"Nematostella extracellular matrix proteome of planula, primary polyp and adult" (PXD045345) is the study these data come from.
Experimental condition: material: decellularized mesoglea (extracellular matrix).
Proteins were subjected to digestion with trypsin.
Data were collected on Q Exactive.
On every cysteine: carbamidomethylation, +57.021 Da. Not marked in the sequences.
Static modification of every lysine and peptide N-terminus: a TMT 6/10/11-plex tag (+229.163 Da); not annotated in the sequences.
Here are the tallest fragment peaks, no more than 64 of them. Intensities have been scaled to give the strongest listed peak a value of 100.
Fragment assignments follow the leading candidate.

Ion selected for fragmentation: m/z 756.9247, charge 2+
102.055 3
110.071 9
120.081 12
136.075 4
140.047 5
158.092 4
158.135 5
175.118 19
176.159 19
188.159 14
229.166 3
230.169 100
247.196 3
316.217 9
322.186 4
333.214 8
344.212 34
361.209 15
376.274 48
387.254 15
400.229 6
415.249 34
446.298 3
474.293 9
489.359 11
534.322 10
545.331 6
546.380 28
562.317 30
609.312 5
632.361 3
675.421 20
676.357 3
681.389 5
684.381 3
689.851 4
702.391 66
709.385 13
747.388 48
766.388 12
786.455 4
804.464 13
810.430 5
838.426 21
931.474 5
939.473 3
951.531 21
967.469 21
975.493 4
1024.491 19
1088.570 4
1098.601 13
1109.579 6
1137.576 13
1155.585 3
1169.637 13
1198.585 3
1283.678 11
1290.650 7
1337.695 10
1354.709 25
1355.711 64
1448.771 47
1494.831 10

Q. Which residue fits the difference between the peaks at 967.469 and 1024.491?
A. A gap of 57.022 fits glycine (G), residue mass 57.021.

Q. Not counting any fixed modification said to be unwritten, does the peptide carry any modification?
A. Modifications to report: none.

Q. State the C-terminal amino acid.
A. K (lysine).

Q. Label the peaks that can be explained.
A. 102.055 -> imm(E), 120.081 -> imm(F), 230.169 -> intact tag, 316.217 -> a1, 344.212 -> b1, 376.274 -> y1, 387.254 -> a2, 415.249 -> b2, 489.359 -> y2, 534.322 -> a3, 546.380 -> y3, 562.317 -> b3, 675.421 -> y4, 681.389 -> a4, 709.385 -> b4, 786.455 -> y5-H2O, 804.464 -> y5, 810.430 -> a5, 838.426 -> b5, 939.473 -> a6, 951.531 -> y6, 967.469 -> b6, 1024.491 -> b7, 1098.601 -> y7, 1109.579 -> a8, 1137.576 -> b8, 1169.637 -> y8

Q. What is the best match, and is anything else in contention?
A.
- NAFFEEGIK - secure